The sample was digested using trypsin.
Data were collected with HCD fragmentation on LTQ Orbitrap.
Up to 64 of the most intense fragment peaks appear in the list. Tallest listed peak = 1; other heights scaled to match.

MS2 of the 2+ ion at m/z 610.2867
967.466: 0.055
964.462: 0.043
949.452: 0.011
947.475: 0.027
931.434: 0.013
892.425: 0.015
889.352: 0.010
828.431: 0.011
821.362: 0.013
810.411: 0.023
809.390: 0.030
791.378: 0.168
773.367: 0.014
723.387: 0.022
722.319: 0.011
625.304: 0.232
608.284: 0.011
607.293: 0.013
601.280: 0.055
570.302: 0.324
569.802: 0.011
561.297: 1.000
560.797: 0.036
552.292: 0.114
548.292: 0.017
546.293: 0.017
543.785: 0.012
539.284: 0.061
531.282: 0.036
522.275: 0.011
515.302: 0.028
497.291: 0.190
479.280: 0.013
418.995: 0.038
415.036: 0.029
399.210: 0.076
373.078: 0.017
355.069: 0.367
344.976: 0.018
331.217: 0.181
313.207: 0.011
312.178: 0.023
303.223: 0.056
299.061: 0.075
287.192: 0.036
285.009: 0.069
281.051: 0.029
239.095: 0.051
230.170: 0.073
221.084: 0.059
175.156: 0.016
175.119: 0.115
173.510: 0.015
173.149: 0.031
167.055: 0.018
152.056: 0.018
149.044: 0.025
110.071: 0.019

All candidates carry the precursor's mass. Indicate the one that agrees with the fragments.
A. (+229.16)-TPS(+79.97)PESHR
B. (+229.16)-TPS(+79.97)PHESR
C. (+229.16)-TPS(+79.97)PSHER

A fits best. The b and y ions that match come to 7 for A, 4 for B and 4 for C.

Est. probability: 99%
Interpreted peaks: 110.071 (immonium H); 175.119 (y1); 230.170 (intact tag); 303.223 (a1); 312.178 (y2); 331.217 (b1); 399.210 (y3); 497.291 (b3-H3PO4); 561.297 (precursor-H3PO4++); 601.280 (precursor-H2O++); 607.293 (y5-H2O); 608.284 (y5-NH3); 625.304 (y5); 723.387 (b5-H3PO4); 791.378 (y7-H3PO4); 810.411 (b6-H3PO4); 821.362 (b5); 889.352 (y7); 947.475 (b7-H3PO4)